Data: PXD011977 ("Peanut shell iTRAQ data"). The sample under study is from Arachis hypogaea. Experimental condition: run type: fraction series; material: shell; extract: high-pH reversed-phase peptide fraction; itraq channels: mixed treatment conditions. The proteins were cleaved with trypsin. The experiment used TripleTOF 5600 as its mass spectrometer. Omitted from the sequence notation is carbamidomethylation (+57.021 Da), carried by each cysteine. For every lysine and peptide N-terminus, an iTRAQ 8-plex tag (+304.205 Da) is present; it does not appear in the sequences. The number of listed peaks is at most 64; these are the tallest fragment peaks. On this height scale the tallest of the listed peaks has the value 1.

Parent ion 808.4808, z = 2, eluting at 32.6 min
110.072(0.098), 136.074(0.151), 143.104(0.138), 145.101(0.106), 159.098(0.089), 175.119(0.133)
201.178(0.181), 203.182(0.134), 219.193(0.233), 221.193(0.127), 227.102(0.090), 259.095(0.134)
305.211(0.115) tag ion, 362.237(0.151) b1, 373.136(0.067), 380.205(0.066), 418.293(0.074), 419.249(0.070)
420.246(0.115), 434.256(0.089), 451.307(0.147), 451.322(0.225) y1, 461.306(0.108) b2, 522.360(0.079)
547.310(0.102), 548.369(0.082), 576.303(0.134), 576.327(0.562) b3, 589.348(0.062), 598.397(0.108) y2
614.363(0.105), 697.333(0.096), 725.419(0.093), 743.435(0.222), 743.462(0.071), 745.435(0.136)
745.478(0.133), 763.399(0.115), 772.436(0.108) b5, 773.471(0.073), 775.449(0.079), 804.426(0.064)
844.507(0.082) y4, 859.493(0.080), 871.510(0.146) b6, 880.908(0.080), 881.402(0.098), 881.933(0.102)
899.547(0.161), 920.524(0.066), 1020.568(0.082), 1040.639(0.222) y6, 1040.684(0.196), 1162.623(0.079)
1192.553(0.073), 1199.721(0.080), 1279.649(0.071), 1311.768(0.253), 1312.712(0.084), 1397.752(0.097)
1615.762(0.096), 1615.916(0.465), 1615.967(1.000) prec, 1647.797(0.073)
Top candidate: GVDPVVFFK - 99%
Precursor error: -7.7 ppm | Backbone bonds with an ion: 7 of 8 | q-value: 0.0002 | Precursor neutral mass: 1614.947 Da | Stretches of unproven order: P4-V5